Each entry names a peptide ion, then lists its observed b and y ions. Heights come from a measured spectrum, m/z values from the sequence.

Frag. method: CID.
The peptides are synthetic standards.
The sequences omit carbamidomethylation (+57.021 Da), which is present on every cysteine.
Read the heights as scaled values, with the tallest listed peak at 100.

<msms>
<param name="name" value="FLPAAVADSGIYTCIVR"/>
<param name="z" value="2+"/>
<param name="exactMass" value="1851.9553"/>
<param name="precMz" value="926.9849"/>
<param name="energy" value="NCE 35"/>
<masses>387.2714 429.2496 500.2867 547.3021 599.3552 648.3497 670.3923 712.8638 748.3823 785.4192 796.9087 811.4131 853.4507 872.4512 981.5186 1042.5568 1068.5507 1183.5776 1205.6201 1254.6147 1306.6677 1353.6831 1424.7202 1466.6985 1495.7573 1579.7825 1592.8101 1678.8510 1705.8942</masses>
<heights>3 2 5 10 12 15 8 30 3 5 100 31 3 16 20 15 14 22 10 28 6 10 16 1 2 2 2 4 2</heights>
<annotation>"y3" "b4" "b5" "y4" "b6" "y5" "b7" "y13^2" "y14^2" "b8" "y15^2" "y6" "y16^2" "b9" "y8" "b11" "y9" "y10" "b12" "y11" "b13" "y12" "y13" "b14" "y14" "b15" "y15" "b16" "y16"</annotation>
</msms>

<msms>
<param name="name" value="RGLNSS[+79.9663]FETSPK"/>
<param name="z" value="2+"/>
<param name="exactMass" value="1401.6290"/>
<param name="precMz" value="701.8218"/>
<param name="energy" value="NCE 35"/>
<masses>214.1299 244.1656 327.2139 331.1976 348.1472 354.6818 421.6815 432.2453 438.1810 441.2568 481.6970 486.2028 528.2889 536.7266 538.7184 561.2878 580.2426 595.2605 623.7712 628.7690 708.3563 842.3557 875.3546 962.3867 971.3983 1072.4459 1076.4296 1159.4779 1189.5137 1246.5352</masses>
<heights>10 92 21 52 3 3 7 100 16 28 11 8 44 17 15 57 30 22 14 19 27 3 9 7 66 8 2 14 17 5</heights>
<annotation>"b2" "y2" "b3" "y3" "b6^2" "y6^2" "b7^2" "y4" "y7^2" "b4" "y8^2" "b8^2" "b5" "b9^2" "y9^2" "y5" "b10^2" "y10^2" "y11^2" "b11^2" "y6" "b7" "y7" "y8" "b8" "b9" "y9" "b10" "y10" "y11"</annotation>
</msms>

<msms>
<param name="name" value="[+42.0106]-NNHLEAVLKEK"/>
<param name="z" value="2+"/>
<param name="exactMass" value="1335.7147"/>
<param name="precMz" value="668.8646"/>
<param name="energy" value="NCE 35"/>
<masses>271.1037 276.1554 308.7050 325.6483 404.2504 408.1626 408.7449 465.2870 467.2431 517.3344 521.2466 531.2905 533.8164 590.8379 595.8118 616.4028 650.2892 687.4399 721.3264 816.4825 820.3948 929.5666 933.4789 1061.5739 1066.6255 1180.6685 1190.6165</masses>
<heights>2 15 2 3 19 51 13 1 2 39 38 7 37 48 58 19 100 41 49 80 82 81 70 20 8 1 10</heights>
<annotation>"b2" "y2" "y5^2" "b5^2" "y3" "b3" "y7^2" "y8^2" "b8^2" "y4" "b4" "b9^2" "y9^2" "y10^2" "b10^2" "y5" "b5" "y6" "b6" "y7" "b7" "y8" "b8" "b9" "y9" "y10" "b10"</annotation>
</msms>

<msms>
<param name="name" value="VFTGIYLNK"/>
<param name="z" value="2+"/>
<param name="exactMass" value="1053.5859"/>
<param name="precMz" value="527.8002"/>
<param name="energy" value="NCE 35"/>
<masses>247.1441 261.1557 348.1918 374.2398 405.2133 478.2660 537.3031 650.3872 681.3607 707.4086 794.4447 808.4564 908.4876 955.5247</masses>
<heights>31 5 11 5 9 4 17 5 4 22 4 100 2 4</heights>
<annotation>"b2" "y2" "b3" "y3" "b4" "y8^2" "y4" "y5" "b6" "y6" "b7" "y7" "b8" "y8"</annotation>
</msms>